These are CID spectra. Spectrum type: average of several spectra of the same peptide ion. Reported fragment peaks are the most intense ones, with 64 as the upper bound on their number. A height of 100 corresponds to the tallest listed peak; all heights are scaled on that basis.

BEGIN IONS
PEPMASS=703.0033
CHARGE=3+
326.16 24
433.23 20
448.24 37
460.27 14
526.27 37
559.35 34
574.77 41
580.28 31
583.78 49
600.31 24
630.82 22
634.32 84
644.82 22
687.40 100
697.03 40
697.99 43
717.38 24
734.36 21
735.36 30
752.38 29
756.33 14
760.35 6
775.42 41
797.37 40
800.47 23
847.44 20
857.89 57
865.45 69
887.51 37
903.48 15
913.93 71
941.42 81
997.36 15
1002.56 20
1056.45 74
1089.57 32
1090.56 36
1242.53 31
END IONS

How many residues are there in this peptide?
Number of residues: 18.

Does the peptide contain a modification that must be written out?
Modifications to report: none.

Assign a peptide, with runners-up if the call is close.
1. PMTLHATLWDGSYWATEK: 99%

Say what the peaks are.
448.24	y4
634.32	y5
797.37	y6
941.42	y8
1056.45	y9
1242.53	y10
580.28	b5
326.16	b6²⁺
752.38	b7
865.45	b8
433.23	b8²⁺
526.27	b9²⁺
583.78	b10²⁺
734.36	b7-H2O
847.44	b8-H2O
574.77	b10-H2O²⁺

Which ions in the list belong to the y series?
y4, y5, y6, y8, y9 and y10.

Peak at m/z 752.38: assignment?
The annotation at m/z 752.38 is b7, which stands for the first 7 residues (PMTLHAT), charge 1+.

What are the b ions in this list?
b5, b6, b7, b8, b9 and b10.